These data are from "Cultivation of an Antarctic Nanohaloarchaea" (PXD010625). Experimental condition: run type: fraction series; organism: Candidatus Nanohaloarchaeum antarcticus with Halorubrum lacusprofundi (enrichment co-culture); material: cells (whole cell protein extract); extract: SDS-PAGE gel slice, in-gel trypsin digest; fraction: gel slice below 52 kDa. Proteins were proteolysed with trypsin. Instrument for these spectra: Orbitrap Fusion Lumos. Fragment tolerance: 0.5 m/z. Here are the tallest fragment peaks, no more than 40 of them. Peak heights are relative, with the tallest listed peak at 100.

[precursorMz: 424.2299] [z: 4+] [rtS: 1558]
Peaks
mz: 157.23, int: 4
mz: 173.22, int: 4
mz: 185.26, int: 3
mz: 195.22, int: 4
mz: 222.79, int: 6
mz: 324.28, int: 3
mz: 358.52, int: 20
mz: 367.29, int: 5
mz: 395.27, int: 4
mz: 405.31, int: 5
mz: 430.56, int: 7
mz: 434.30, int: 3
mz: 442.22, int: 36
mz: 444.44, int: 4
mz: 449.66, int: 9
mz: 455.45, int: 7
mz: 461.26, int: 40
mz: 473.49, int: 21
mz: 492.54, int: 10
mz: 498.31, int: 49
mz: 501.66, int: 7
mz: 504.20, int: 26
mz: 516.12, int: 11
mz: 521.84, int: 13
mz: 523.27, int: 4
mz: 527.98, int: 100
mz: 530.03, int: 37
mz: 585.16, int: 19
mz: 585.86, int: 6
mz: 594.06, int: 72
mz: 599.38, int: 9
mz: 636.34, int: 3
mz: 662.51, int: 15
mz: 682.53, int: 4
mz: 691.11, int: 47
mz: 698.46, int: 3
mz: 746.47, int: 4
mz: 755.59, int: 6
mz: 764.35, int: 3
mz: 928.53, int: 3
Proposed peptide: IAEGHQITEVGDRLR, 0.99
Formula: C71H120N24O24 | Monoisotopic mass: 1692.8907 Da | Mass error: -0.1 ppm | Matched intensity: 75% | Residues the ladder does not order: T8-E9, V10-D12, R13-R15
Peak annotations: 185.26 -> b2, 222.79 -> y3²⁺, 358.52 -> y6²⁺, 442.22 -> y11³⁺, 444.44 -> y3, 461.26 -> y12³⁺, 473.49 -> y8²⁺, 504.20 -> y13³⁺, 527.98 -> y14³⁺, 530.03 -> y9²⁺, 585.16 -> y10-H2O²⁺ or y10-NH3²⁺, 594.06 -> y10²⁺, 599.38 -> y5-NH3, 636.34 -> b6, 662.51 -> y11²⁺, 691.11 -> y12²⁺, 698.46 -> y6-NH3, 746.47 -> y13-H2O²⁺, 755.59 -> y13²⁺, 928.53 -> y8-NH3